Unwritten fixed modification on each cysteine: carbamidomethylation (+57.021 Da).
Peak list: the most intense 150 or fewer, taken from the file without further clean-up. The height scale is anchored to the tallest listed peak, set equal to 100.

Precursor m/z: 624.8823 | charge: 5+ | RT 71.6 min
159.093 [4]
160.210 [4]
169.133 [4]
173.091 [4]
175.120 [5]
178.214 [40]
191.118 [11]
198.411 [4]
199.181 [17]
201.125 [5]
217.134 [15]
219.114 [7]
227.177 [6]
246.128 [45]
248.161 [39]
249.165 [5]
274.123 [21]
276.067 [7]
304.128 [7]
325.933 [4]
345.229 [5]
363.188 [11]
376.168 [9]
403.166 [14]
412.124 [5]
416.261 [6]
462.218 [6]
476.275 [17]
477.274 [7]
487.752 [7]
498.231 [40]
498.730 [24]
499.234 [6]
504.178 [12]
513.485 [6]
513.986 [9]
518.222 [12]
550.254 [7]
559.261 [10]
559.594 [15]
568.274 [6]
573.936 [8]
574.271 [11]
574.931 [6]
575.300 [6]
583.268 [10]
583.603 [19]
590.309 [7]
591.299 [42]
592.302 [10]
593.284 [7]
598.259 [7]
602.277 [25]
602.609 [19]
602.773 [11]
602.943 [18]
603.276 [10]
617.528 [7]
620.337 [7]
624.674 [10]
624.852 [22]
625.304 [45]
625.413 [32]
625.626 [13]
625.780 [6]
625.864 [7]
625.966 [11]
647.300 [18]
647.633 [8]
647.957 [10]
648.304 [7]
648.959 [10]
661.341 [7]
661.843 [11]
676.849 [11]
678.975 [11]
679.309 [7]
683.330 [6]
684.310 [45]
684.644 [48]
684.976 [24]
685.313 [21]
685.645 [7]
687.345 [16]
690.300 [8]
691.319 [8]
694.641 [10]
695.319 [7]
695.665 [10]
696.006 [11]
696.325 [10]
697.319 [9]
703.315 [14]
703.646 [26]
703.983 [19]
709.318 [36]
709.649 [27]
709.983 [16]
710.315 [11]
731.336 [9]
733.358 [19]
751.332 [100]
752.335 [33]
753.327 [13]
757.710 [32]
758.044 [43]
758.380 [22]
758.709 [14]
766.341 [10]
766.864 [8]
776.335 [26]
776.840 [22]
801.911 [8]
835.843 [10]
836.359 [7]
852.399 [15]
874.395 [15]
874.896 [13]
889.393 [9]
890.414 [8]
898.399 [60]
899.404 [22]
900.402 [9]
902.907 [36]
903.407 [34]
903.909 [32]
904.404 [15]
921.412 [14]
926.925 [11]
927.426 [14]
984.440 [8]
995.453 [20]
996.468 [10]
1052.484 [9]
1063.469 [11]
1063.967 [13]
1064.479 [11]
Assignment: CLEVEGHRLCHCPVGYTGPFCDLDTK, 0.99
Mods: only the fixed ones; Theoretical neutral mass: 3119.3722 Da; Error: +0.9 ppm; Intensity explained: 47%; Measured neutral mass: 3119.375 Da; Residues whose order the peaks leave open: C1-L2, V4-H11, P13-V14, T17-G18, T25-K26
Matched peaks:
173.09  y_3-H2O^2
246.13  a_2
248.16  y_2
249.17  y_2 M+1
274.12  b_2
276.07  int. CD
363.19  y_3
376.17  y_6^2
403.17  b_3
476.28  y_4
477.27  y_4 M+1
498.23  y_8^2
498.73  y_8^2 M+1
499.23  y_8^2 M+2
504.18  int. CDLD
518.22  y_9-NH3^2
574.27  y_5-NH3
583.27  b_14^3
583.60  b_14^3 M+1
591.30  y_5
592.30  y_5 M+1
602.28  b_15^3
602.61  b_15^3 M+1
602.94  b_15^3 M+2
603.28  b_15^3 M+3
696.33  b_11^2
709.32  b_18^3
709.65  b_18^3 M+1
709.98  b_18^3 M+2
710.32  b_18^3 M+3
751.33  y_6
752.34  y_6 M+1
776.34  b_12^2
776.84  b_12^2 M+1
874.40  b_14^2
874.90  b_14^2 M+1
898.40  y_7
899.40  y_7 M+1
900.40  y_7 M+2
902.91  b_15^2
903.41  b_15^2 M+1
903.91  b_15^2 M+2
904.40  b_15^2 M+3
984.44  b_16^2
995.45  y_8
1063.47  b_18^2
1063.97  b_18^2 M+1

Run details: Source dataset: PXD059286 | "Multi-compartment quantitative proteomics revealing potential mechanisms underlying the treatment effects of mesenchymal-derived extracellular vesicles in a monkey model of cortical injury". Sample species: Macaca mulatta. Experimental condition: material: depleted plasma; health: cortical injury of primary motor cortex; time: 14 days after injury (before second infusion). The peptides result from digestion with trypsin. Fragmentation was carried out by HCD, with Orbitrap Fusion Lumos as the instrument.